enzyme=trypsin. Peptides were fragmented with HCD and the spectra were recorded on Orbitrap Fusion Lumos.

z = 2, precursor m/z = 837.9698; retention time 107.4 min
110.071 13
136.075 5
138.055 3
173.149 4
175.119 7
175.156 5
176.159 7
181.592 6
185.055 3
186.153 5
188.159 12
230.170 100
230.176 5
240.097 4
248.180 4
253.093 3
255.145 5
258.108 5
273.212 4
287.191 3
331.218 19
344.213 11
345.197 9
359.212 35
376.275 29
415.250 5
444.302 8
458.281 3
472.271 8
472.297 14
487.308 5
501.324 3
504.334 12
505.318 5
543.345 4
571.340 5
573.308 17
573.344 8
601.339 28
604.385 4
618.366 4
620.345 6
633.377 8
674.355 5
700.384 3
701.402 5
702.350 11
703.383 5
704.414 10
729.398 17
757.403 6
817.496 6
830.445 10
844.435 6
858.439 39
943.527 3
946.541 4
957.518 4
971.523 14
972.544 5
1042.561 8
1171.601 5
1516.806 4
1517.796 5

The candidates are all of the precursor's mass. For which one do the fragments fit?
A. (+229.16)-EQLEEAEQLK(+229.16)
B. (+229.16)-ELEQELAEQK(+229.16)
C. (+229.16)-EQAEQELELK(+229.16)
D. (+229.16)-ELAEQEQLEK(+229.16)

Candidate B: (+229.16)-ELEQELAEQK(+229.16).

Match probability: 99%
Assigned peaks:
tag ion	230.170
b_5	858.439
b_1	359.212
y_1	376.275
b_3	601.339
a_1	331.218
b_4	729.398
b_6	971.523
b_2	472.297
y_2	504.334
y_4	704.414
a_5	830.445
a_2	444.302
y_3	633.377
a_3	573.344
b_7	1042.561
y_5	817.496
b_8	1171.601
a_4	701.402
internal EQ	258.108
y_2-NH3	487.308
y_6	946.541
internal EQ-H2O	240.097
a_6	943.527
Further peaks fit a co-eluting peptide: (+229.16)-NAGVEGSLIVEK(+229.16) [z=2] - b_2 415.250, b_3 472.271, y_2 505.318, b_4 571.340, y_3 604.385, b_5 700.384, b_6 757.403, b_7 844.435, b_8 957.518